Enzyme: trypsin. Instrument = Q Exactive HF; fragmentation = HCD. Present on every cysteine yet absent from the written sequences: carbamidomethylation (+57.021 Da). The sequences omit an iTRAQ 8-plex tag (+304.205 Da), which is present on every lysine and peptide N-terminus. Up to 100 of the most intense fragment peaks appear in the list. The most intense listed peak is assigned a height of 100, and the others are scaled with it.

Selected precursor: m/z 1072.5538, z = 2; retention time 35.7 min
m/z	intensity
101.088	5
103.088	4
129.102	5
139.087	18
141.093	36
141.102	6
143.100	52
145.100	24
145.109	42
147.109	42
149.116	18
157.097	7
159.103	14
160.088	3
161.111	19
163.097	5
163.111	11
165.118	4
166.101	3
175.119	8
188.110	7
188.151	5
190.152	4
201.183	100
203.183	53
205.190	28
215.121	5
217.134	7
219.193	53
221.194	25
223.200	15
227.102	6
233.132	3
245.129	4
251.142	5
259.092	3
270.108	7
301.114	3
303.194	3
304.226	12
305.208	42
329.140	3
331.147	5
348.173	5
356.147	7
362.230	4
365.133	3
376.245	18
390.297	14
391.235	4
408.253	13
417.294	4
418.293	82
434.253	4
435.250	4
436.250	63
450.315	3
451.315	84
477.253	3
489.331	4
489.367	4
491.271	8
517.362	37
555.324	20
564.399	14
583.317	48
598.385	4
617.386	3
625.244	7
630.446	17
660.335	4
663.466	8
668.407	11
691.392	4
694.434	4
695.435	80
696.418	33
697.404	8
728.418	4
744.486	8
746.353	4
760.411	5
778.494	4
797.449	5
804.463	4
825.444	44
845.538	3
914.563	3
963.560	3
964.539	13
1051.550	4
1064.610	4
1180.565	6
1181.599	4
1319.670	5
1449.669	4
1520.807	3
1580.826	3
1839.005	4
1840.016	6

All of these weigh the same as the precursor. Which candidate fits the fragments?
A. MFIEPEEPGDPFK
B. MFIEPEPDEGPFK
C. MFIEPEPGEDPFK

A fits best.

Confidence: probable, 90%
Peaks accounted for:
270.108  internal-PGD
305.208  cleaved tag
408.253  a1
436.250  b1
451.315  y1
555.324  a2
583.317  b2
598.385  y2
625.244  internal-PEEPGD
660.335  y9 2+
668.407  a3
695.435  y3
696.418  b3
797.449  a4
825.444  b4
964.539  y6
1051.550  b6
1180.565  b7
1319.670  y9
1449.669  b10